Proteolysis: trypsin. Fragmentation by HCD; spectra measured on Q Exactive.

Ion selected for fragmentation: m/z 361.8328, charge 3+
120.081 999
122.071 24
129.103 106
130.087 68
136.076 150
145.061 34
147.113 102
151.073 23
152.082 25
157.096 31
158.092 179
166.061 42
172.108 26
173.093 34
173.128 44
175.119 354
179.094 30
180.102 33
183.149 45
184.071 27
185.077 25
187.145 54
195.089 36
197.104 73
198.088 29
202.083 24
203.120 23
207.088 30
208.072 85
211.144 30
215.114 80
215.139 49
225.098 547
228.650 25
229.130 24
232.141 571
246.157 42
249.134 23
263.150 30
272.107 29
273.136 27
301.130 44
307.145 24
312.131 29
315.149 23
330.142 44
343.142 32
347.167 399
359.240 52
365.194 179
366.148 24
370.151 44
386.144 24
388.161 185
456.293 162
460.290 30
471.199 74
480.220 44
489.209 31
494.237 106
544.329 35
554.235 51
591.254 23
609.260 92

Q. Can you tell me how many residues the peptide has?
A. Length: 9 residues.

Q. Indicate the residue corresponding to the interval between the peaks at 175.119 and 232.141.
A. The gap is 57.022, which matches glycine (G), residue mass 57.021.

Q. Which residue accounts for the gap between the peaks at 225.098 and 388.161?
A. The step is 163.063; tyrosine (Y) has residue mass 163.063 and matches it.

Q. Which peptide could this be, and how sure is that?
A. SHYTTFDGR
P(correct): 0.99

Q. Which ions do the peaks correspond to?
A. {"120.081": "imm F", "136.076": "imm Y", "158.092": "y1-NH3", "175.119": "y1", "197.104": "a2", "207.088": "b2-H2O", "215.114": "y2-NH3", "225.098": "b2", "232.141": "y2", "273.136": "int. HY-CO", "301.130": "int. HY", "330.142": "y3-NH3", "347.167": "y3", "370.151": "b3-H2O", "388.161": "b3", "471.199": "b4-H2O", "489.209": "b4", "494.237": "y4"}